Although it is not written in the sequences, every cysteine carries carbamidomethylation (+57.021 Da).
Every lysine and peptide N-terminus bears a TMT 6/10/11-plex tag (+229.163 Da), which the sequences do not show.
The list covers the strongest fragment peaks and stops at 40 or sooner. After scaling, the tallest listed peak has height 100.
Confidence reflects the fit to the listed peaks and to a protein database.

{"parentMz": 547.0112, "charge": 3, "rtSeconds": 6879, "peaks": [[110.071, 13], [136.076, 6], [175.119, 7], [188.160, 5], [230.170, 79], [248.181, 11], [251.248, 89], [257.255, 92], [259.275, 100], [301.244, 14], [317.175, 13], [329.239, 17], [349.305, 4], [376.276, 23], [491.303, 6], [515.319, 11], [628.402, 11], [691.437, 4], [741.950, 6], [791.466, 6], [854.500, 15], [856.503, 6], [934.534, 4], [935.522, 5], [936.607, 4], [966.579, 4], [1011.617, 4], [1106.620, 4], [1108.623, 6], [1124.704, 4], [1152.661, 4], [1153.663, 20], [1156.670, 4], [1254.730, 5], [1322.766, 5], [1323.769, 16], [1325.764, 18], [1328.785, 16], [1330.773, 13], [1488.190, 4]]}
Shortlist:
#1 VWLYKDK: strong, 90%
Modified residues: only the fixed ones; Elemental formula: C71[13C]12H130N13[15N]3O17; Calculated mass: 1638.0113 Da; Precursor error: +0.3 ppm; Intensity explained: 27%; Bonds covered: 6 of 6; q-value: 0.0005; Source protein: Uncharacterized protein (MGAL_10B081352, A0A8B6CR89); Precursor neutral mass: 1638.012 Da
Ions assigned: 376.276 -> y1, 491.303 -> y2, 1011.617 -> y4, 1124.704 -> y5, 329.239 -> b1, 515.319 -> b2, 628.402 -> b3, 791.466 -> b4, 301.244 -> a1, 136.076 -> immonium Y, 230.170 -> cleaved tag

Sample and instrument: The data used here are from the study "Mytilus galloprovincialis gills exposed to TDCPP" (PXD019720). Organism of origin: Mytilus galloprovincialis. Conditions of this sample: run type: fraction series; material: gills; mixed conditions: control, solvent control (acetone) and TDCPP 10 µg/L at 7 and 28 days; extract: high pH reversed-phase peptide fraction; fraction: fraction 8. Digestion enzyme: trypsin. Instrument: LTQ Orbitrap Elite.